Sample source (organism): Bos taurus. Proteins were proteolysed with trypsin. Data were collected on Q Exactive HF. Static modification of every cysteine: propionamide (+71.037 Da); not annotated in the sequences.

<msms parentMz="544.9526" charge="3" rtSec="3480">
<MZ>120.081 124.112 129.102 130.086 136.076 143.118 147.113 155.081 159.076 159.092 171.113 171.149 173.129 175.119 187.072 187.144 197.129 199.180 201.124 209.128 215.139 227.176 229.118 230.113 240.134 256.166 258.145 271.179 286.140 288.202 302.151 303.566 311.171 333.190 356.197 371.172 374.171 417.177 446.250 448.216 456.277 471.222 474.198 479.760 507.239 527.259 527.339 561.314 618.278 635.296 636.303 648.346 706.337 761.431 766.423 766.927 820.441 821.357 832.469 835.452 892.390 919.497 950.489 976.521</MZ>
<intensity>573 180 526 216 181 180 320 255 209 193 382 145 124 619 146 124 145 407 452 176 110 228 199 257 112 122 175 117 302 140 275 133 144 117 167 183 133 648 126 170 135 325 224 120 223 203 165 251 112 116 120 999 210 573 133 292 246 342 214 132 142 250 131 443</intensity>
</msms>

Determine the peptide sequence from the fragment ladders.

The precursor appears at m/z 544.9526 with charge 3+; its neutral mass is 1631.836 Da.

Starting from water plus a proton (19.018), the y series reads from the C-terminus:
y1 147.113: +128.095 = K
y2 333.190: +186.077 = W
y3 507.239: +174.049 = C(+71.04)
y4 635.296: +128.057 = Q
y5 706.337: +71.041 = A
y6 821.357: +115.020 = D
y7 892.390: +71.033 = A
Spacing between the final y ion and MH+: 740.45 = residues not identified by this step

Series: b; read from: N-terminus; start: a proton (1.007):
b2 227.176: +226.169 = perhaps L/I + L/I
b4 456.277: +229.101 = tentatively Q + T, order unknown

From b 456.277, y 892.390 and the neutral mass: 285.18 = residues not identified by this step

Putting the steps together: [226.169 Da][229.101 Da][285.18 Da]ADAQCWK. This is not a full sequence.

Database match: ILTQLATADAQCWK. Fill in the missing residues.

226.169: IL, 226.168 by calculation
229.101: TQ, 229.106 by calculation
285.18: LAT, 285.169 by calculation
The peptide's calculated mass is 1631.834 Da.

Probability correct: 0.99
Assigned peaks: 147.113 is y1+, 333.190 is y2+, 507.239 is y3+, 635.296 is y4+, 706.337 is y5+, 821.357 is y6+, 892.390 is y7+, 227.176 is b2+, 456.277 is b4+, 129.102 is y1-H2O+, 130.086 is y1-NH3+, 618.278 is y4-NH3+, 199.180 is a2+, 159.092 is imm W